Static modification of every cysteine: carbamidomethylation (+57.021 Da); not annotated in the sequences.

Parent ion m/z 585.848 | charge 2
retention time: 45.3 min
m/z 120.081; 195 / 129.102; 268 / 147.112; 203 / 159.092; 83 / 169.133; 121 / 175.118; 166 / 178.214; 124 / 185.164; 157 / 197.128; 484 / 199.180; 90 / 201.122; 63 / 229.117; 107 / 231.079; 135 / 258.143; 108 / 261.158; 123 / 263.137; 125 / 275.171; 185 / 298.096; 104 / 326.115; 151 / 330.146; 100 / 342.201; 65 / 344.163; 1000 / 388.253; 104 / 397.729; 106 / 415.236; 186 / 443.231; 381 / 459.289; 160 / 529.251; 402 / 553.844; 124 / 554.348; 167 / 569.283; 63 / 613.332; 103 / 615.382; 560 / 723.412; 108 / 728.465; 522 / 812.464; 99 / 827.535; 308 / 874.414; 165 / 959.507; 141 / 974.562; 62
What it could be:
- [+26.0157]-IGM[+15.9949]VLGVAIQK - high
Modifications: an acetaldehyde adduct on the N-terminus and oxidation on M3; Backbone bonds with an ion: 9 of 10; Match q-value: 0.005; Residues the ladder does not order: I1-G2
Annotated peaks: b_3 344.163 | y_6 615.382 | y_7 728.465 | b_2 197.128 | b_4 443.231 | y_8 827.535 | y_1-H2O 129.102 | y_1 147.112 | a_4 415.236 | y_2 275.171 | precursor-CH4SO^2+ M+1 554.348 | y_4 459.289 | precursor-CH4SO^2+ 553.844 | a_2 169.133 | y_2-NH3 258.143 | y_3 388.253 | b_6 613.332 | y_9 974.562

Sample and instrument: Recorded for this sample: run type: standard; material: synthetic tryptic peptide pool. The measurements used Orbitrap Fusion ETD as the mass spectrometer and HCD for fragmentation. The sample consists of synthetic peptides.